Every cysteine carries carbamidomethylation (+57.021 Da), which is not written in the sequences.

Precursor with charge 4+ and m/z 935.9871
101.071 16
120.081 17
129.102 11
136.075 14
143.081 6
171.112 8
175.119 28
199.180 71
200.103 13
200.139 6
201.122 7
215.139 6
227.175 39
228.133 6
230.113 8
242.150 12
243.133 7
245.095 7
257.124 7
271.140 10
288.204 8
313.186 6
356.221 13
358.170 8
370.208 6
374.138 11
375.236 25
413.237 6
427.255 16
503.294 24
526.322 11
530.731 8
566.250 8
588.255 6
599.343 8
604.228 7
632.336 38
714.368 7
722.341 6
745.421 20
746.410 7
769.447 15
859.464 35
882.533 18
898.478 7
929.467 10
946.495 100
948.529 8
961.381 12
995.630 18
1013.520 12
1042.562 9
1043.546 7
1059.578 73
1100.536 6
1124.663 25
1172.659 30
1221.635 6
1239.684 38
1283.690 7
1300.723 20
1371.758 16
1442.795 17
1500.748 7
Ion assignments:
| m/z | ion |
|---|---|
| 175.119 | y1 +R |
| 288.204 | y2 +L |
| 375.236 | y3 +S |
| 503.294 | y4 +Q |
| 632.336 | y5 +E |
| 745.421 | y6 +L |
| 859.464 | y7 +N |
| 946.495 | y8 +S |
| 1059.578 | y9 +L |
| 1172.659 | y10 +L |
| 1300.723 | y11 +Q |
| 1371.758 | y12 +A |
| 1442.795 | y13 +A |
| 227.175 | b2 +LI |
| 356.221 | b3 +E |
| 427.255 | b4 +A |
| 526.322 | b5 +V |
| 769.447 | b7 +DK |
| 882.533 | b8 +L |
| 1124.663 | b10 +LE |
| 1239.684 | b11 +D |
| 1100.536 | b19++ |
| 929.467 | y8-NH3 |
| 1042.562 | y9-NH3 |
| 1283.690 | y11-NH3 |
| 199.180 | a2 |
| 143.081 | int. AA |
| 171.112 | int. AV |
| 200.103 | int. AQ |
| 200.139 | int. QV-CO |
| 201.122 | int. LS |
| 215.139 | int. IE-CO |
| 228.133 | int. QV |
| 230.113 | int. TQ |
| 242.150 | int. QL |
| 243.133 | int. IE |
| 245.095 | int. PM[Oxidation] |
| 257.124 | int. QQ |
| 271.140 | int. AAQ |
| 313.186 | int. AQL |
| 358.170 | int. TQQ |
| 370.208 | int. QVAA |
| 374.138 | int. PM[Oxidation]E |
| 413.237 | int. IEAV |
| 604.228 | int. PM[Oxidation]ETE |
| 101.071 | immonium Q |
Top hit: LIEAVDKLLEDPM[Oxidation]ETETQQVAAQLLSNLEQSLR [99%]
Intensity explained: 84%
Cleavages seen: 22 of 32
From protein: Adhesion G protein-coupled receptor E5 (Adgre5, E9QJS7)
Taxon: Mus musculus
Order taken from the database: D6-K7, L9-E10, P12-Q19

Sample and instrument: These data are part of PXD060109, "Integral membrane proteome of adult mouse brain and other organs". Species sampled: Mus musculus. Proteolytic enzyme: trypsin.